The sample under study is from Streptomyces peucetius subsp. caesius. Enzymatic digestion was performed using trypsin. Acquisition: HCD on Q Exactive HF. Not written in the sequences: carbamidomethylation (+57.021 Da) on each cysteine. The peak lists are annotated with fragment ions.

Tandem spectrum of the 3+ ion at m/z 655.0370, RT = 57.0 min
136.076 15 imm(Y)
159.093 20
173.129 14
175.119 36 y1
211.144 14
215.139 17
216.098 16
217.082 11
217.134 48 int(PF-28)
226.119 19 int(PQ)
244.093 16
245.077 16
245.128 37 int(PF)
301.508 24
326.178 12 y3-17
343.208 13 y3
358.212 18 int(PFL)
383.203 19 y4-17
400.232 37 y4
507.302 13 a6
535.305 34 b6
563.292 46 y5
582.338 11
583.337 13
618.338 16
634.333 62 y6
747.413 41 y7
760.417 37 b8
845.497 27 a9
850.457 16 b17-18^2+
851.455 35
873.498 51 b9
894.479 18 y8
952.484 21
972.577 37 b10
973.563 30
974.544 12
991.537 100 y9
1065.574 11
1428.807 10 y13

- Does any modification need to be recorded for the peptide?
  No, nothing to report.

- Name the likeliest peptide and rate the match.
  AALAAHPQIVPFLAYGPAR
Probability correct: 99%

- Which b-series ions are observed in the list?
  b6, b8, b9 and b10.

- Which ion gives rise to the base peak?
  For m/z 991.537, the assignment is y9: the last 9 residues (PFLAYGPAR), charge 1+.